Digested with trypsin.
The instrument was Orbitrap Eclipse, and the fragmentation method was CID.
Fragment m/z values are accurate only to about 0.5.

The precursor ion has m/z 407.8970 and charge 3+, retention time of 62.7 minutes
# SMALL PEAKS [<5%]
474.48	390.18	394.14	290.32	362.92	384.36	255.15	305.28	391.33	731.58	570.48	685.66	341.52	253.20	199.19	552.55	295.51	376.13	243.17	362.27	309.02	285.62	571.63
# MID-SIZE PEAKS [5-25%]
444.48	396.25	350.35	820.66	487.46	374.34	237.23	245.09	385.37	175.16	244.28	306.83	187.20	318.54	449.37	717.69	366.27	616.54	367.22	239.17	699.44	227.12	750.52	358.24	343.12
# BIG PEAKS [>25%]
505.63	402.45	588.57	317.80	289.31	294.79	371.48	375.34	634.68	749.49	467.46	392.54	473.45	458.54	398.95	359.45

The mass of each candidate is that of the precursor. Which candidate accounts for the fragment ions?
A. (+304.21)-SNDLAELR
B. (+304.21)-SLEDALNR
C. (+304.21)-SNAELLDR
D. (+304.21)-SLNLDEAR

Answer: B

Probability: 99%
Annotated peaks:
mz,ion
505.63,b2
402.45,y3
588.57,y5
289.31,y2
294.79,y5(2+)
375.34,b4(2+)
634.68,b3
749.49,b4
467.46,b6(2+)
392.54,b1
473.45,y4
458.54,b6-H2O(2+)
359.45,y6(2+)
350.35,y6-H2O(2+)
820.66,b5
487.46,b2-H2O
237.23,y4(2+)
385.37,y3-NH3
175.16,y1
717.69,y6
616.54,b3-H2O
750.52,b4 13C
474.48,y4 13C